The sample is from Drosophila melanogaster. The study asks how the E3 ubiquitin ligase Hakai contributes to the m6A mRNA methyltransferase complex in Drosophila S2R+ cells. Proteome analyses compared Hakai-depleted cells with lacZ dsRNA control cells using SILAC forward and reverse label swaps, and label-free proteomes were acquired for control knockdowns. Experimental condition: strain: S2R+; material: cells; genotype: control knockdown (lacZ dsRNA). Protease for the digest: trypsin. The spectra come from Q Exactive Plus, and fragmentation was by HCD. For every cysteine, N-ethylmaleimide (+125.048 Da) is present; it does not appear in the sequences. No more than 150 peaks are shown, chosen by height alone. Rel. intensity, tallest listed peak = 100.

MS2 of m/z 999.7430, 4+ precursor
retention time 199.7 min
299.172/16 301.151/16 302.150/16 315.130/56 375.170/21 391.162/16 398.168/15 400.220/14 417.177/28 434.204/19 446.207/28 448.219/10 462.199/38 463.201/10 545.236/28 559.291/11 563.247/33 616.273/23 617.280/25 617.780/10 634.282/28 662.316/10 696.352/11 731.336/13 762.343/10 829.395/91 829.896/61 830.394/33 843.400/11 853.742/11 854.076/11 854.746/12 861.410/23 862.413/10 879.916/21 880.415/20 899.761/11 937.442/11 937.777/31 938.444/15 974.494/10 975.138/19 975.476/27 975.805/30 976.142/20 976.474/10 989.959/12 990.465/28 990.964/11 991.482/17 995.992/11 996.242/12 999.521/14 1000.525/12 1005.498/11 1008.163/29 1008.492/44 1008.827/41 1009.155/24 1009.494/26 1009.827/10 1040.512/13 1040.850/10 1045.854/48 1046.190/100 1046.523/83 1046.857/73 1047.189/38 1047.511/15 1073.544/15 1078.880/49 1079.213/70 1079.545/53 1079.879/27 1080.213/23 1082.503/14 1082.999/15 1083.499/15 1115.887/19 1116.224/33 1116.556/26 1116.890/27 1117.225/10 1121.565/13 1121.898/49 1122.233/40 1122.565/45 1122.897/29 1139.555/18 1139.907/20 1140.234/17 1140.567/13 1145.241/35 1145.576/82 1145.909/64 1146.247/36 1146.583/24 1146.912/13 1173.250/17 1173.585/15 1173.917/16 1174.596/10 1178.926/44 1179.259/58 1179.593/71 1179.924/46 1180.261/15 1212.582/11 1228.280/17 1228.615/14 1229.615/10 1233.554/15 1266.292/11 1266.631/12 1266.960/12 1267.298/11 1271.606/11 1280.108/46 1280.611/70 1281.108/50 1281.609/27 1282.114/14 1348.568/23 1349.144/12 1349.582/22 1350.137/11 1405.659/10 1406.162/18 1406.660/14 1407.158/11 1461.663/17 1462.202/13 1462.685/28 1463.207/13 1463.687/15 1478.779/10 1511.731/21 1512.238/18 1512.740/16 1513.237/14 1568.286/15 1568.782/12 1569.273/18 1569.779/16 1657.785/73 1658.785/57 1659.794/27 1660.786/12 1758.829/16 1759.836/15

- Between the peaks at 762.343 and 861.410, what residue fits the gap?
  For a gap of 99.067, the match is valine (V), with residue mass 99.068.

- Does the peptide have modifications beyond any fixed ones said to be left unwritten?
  No, none.

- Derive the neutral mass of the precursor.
  3994.943 Da; that is (m/z − 1.00728) times 4.

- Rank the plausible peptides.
  GAADFTAQVIVLNHPGQIANGYTPVLDCHTAHIACK (0.99)

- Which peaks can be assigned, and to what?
  1046.190: y27^3 iso1
829.395: y13^2
1046.523: y27^3 iso2
1145.576: y30^3 iso1
1657.785: y13
1046.857: y27^3 iso3
1179.593: y31^3 iso2
1280.611: y22^2 iso1
1079.213: y28^3 iso1
1145.909: y30^3 iso2
829.896: y13^2 iso1
1179.259: y31^3 iso1
1658.785: y13 iso1
315.130: b4
1079.545: y28^3 iso2
1281.108: y22^2 iso2
1121.898: y29^3 iso1
1078.880: y28^3
1045.854: y27^3
1179.924: y31^3 iso3
1280.108: y22^2
1122.565: y29^3 iso3
1178.926: y31^3
1008.492: y26^3 iso1
1008.827: y26^3 iso2
1122.233: y29^3 iso2
462.199: b5
1146.247: y30^3 iso3
1145.241: y30^3
563.247: b6
830.394: y13^2 iso2
937.777: y24^3 iso1
975.805: y25^3 iso2
1008.163: y26^3
545.236: b6-H2O
446.207: y3
990.465: y16^2 iso1
634.282: b7
1281.609: y22^2 iso3
1659.794: y13 iso2
1079.879: y28^3 iso3
975.476: y25^3 iso1
617.280: y9^2
1009.155: y26^3 iso3
616.273: b7-H2O
1348.568: y10
861.410: b9
1349.582: y10 iso1
1511.731: y26^2
375.170: y2
879.916: y14^2
880.415: y14^2 iso1
976.142: y25^3 iso3
434.204: a5
975.138: y25^3
1406.162: y24^2 iso1
1512.238: y26^2 iso1
1569.273: y27^2 iso2
1461.663: y11
1569.779: y27^2 iso3
301.151: int. TAQ
299.172: int. AQV
1512.740: y26^2 iso2
1758.829: y14
1233.554: y9
1759.836: y14 iso1
1568.286: y27^2
1083.499: y18^2 iso2
1082.999: y18^2 iso1
400.220: int. TAQV
1406.660: y24^2 iso2
1513.237: y26^2 iso3
1082.503: y18^2
1121.565: y29^3
731.336: y11^2
1462.202: y25^2
989.959: y16^2
1660.786: y13 iso3
1266.960: y33^3 iso2
1266.631: y33^3 iso1
1568.782: y27^2 iso1
854.076: y22^3 iso1
1266.292: y33^3
1271.606: y22-NH3^2
853.742: y22^3
1407.158: y24^2 iso3
696.352: y5
1267.298: y33^3 iso3
937.442: y24^3
843.400: b9-H2O
559.291: y4
1005.498: y8
990.964: y16^2 iso2
974.494: b10
1405.659: y24^2
862.413: b9 iso1
463.201: b5 iso1
762.343: b8
448.219: int. FTAQ
617.780: y9^2 iso1